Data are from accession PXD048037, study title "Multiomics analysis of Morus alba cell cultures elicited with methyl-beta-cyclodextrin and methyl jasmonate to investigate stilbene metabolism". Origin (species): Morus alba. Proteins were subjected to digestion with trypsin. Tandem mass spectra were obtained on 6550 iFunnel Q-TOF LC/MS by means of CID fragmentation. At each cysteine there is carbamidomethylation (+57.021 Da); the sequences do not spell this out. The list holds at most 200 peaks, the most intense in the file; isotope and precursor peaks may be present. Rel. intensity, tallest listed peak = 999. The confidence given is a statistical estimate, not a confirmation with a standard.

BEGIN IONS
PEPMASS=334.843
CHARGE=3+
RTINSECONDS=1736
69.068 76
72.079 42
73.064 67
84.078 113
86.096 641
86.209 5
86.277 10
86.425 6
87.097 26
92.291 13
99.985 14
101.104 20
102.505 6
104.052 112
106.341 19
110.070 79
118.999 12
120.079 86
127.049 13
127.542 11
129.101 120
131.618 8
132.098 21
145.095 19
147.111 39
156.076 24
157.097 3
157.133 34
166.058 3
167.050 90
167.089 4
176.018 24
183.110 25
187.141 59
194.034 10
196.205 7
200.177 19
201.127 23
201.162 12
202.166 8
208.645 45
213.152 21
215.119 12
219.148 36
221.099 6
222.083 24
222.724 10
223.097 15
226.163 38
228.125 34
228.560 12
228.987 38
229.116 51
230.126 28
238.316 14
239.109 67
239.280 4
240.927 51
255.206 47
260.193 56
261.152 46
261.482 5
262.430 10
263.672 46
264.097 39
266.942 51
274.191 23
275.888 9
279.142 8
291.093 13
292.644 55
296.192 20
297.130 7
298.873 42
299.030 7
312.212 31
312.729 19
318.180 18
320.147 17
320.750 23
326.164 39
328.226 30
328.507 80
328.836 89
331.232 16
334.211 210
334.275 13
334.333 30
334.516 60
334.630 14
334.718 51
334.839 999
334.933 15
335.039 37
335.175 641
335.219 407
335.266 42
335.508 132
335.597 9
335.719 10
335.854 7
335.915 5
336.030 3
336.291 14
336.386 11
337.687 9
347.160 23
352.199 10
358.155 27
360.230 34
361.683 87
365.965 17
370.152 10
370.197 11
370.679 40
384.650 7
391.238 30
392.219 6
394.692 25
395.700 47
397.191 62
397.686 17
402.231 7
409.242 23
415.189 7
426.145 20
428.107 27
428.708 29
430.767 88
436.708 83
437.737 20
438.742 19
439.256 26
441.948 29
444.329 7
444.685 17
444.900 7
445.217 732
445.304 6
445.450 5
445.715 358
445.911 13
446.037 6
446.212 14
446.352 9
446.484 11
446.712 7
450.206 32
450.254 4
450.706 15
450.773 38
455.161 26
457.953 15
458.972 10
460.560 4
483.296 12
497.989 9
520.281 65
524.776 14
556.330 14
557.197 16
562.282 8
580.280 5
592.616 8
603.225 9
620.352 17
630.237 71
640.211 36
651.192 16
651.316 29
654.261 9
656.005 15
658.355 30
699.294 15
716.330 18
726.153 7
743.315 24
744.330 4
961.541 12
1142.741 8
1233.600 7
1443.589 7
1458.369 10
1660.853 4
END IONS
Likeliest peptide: ITHMEMIK
Reliability: 0.99
Next best: none in contention
Modifications: none | Monoisotopic mass: 1001.5038 Da | Share of listed intensity explained: 51% | Backbone bonds with an ion: 7 of 7 | Neutral mass: 1001.507 Da | Order not shown by the fragments: none
Matched peaks: 147.111 = y1+; 260.193 = y2+; 391.238 = y3+; 520.281 = y4+; 651.316 = y5+; 326.164 = y5++; 394.692 = y6++; 445.217 = y7++; 352.199 = b3+; 743.315 = b6+; 428.708 = b7++; 129.101 = y1-H2O+; 436.708 = y7-NH3++; 187.141 = a2+; 328.836 = precursor-H2O+++; 334.839 = precursor+++; 370.152 = internal-THM; 86.096 = Imm-L/I; 104.052 = Imm-M; 110.070 = Imm-H; 335.175 = precursor+++ iso1; 335.508 = precursor+++ iso2; 445.715 = y7++ iso1